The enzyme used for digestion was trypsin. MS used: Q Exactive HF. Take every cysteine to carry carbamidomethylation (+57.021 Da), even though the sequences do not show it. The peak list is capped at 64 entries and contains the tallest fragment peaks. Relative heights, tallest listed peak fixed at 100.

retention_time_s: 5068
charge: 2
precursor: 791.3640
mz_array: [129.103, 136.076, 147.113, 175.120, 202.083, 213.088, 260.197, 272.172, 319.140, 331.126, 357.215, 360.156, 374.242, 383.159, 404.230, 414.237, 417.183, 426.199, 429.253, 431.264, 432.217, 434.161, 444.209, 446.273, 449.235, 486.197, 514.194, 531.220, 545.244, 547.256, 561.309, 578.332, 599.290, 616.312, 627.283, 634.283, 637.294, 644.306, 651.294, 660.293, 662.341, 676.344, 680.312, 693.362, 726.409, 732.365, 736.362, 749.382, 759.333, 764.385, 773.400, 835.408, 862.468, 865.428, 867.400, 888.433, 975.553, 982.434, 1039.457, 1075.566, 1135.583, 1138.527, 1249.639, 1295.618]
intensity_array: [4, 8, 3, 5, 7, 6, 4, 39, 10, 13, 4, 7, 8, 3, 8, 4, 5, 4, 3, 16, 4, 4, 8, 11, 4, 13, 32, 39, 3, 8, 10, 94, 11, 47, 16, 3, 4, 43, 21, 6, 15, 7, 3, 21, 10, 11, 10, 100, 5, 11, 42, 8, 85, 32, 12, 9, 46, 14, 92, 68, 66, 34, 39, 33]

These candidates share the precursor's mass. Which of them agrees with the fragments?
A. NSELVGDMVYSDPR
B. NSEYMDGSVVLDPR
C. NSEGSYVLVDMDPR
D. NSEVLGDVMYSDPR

A = NSELVGDMVYSDPR. Matches among the b and y ions: 11 for A, 4 for B, 4 for C and 8 for D.

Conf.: very high
Peak annotations: {"y_9": 1039.457, "y_2": 272.172, "y_10": 1138.527, "y_8": 982.434, "b_3": 331.126, "y_7": 867.400, "y_6": 736.362, "b_4": 444.209, "imm Y": 136.076, "b_2": 202.083, "y_1": 175.120, "b_4-H2O": 426.199, "y_5": 637.294}
Another precursor seems to contribute: IGYSSPLTLSDQSSK/2 at m/z 791.90, with y_1 147.113, y_4 449.235, y_6 651.294, y_7 764.385, y_8 865.428, y_10 1075.566